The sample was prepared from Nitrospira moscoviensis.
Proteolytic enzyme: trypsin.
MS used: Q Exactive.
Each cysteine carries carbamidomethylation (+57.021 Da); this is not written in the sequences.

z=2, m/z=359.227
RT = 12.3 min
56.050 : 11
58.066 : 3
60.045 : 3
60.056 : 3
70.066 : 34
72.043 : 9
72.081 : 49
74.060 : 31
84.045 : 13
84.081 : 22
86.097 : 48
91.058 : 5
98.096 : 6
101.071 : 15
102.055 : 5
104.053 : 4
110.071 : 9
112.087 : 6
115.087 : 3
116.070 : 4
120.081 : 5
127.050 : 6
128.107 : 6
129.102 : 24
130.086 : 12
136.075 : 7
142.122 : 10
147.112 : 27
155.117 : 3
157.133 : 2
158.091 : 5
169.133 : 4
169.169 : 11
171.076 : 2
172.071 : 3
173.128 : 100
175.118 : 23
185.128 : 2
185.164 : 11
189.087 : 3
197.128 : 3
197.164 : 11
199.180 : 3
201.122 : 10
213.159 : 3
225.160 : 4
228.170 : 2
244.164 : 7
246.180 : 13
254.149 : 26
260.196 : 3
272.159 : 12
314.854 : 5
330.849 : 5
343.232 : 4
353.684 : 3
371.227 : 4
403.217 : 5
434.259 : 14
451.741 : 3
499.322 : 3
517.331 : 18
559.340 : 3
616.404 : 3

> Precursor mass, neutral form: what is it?
The calculation (m/z − 1.00728) × 2 returns 716.439 Da.

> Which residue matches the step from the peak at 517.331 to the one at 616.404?
With a residue mass of 99.068, valine (V) matches the gap of 99.073.

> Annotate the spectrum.
Imm-V 72.081, a1 74.060, Imm-K-NH3 84.081, Imm-L/I 86.097, y1-H2O 129.102, y1-NH3 130.086, y1 147.112, a2 173.128, internal-LV-CO 185.164, b2 201.122, internal-LV 213.159, y2-H2O 228.170, y2 246.180, internal-GTL-H2O 254.149, internal-GTL 272.159, internal-VGTL 371.227, y5-H2O 499.322, y5 517.331, y6 616.404

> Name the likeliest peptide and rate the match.
TVGTLVK [0.90]